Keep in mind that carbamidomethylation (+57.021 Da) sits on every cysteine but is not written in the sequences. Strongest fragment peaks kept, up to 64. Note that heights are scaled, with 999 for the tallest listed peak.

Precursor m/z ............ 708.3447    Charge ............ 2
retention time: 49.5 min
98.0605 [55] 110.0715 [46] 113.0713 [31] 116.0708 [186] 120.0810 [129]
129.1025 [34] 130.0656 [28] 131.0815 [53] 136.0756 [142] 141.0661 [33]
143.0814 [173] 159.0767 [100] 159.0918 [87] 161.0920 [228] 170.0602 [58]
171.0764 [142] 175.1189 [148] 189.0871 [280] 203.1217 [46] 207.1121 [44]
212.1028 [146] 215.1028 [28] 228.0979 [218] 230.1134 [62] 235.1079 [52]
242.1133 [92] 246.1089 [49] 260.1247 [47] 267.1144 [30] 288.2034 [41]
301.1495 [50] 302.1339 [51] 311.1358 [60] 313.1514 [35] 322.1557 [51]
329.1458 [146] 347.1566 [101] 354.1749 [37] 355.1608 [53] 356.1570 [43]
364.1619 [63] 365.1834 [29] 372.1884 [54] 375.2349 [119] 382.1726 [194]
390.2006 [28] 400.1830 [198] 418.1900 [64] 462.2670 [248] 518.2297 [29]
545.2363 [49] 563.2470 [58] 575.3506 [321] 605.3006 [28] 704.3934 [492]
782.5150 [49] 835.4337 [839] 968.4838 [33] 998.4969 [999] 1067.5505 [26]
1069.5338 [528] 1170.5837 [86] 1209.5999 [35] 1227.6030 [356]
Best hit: SASTAYMELSSLR, almost certain
Modified residues: none; Formula: C59H98N16O22S; Error: -1.0 ppm; Matched intensity: 71%; Cleavages seen: 11 of 12; Source protein: Immunoglobulin heavy variable 1-3 (IGHV1-3, A0A0C4DH29); Taxon: Homo sapiens
Marked peaks: a2 at 131.0815, immonium Y at 136.0756, b2-H2O at 141.0661, b2 at 159.0767, internal ST-CO at 161.0920, internal ST-H2O at 171.0764, y1 at 175.1189, internal ST at 189.0871, internal AY-CO at 207.1121, b3-H2O at 228.0979, internal AY at 235.1079, internal AST-H2O at 242.1133, b3 at 246.1089, internal AST at 260.1247, y2 at 288.2034, b4-H2O at 329.1458, b4 at 347.1566, y3 at 375.2349, a5 at 390.2006, b5-H2O at 400.1830, b5 at 418.1900, y4 at 462.2670, b6-H2O at 563.2470, y5 at 575.3506, y6 at 704.3934, y7 at 835.4337, y8 at 998.4969, y9 at 1069.5338, y10 at 1170.5837

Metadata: The sample was prepared from Homo sapiens. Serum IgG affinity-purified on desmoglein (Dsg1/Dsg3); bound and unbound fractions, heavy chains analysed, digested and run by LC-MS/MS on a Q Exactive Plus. Recorded for this sample: material: serum antibodies; extract: desmoglein affinity-purified (bound) fraction; method: LC-MS/MS, Q Exactive Plus. Fragmentation method: HCD.